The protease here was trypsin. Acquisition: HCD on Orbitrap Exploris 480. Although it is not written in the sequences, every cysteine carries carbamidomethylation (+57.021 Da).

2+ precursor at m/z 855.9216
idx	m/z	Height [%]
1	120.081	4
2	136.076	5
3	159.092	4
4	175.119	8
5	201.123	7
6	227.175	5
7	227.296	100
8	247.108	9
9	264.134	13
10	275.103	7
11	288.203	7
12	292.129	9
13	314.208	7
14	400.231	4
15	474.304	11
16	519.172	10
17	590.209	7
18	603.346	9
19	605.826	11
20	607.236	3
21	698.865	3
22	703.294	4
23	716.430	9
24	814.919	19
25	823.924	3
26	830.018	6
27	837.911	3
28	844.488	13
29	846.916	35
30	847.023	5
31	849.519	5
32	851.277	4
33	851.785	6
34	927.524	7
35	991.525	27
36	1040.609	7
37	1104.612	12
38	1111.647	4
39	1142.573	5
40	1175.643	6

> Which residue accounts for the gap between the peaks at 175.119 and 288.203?
Spacing 113.084 -> leucine or isoleucine (L/I), residue mass 113.084.

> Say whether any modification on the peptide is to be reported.
Yes, oxidation on M7.

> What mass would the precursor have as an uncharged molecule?
In daltons, 1709.829, from (m/z − 1.00728) × 2.

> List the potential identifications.
QYEDALM[Oxidation]QLESVLR
ID confidence: firm, 99%

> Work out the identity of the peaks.
y1 (175.119) | y2 (288.203) | y4 (474.304) | y5 (603.346) | y6 (716.430) | y7 (844.488) | y8 (991.525) | y9 (1104.612) | y10 (1175.643) | b2 (292.129) | b5 (607.236) | y8-CH4SO (927.524) | y9-CH4SO (1040.609) | y10-CH4SO (1111.647) | b2-NH3 (275.103) | b4-NH3 (519.172) | b5-NH3 (590.209) | b6-NH3 (703.294) | a2 (264.134) | precursor-CH4SO++ (823.924) | precursor-H2O++ (846.916) | imm Y (136.076)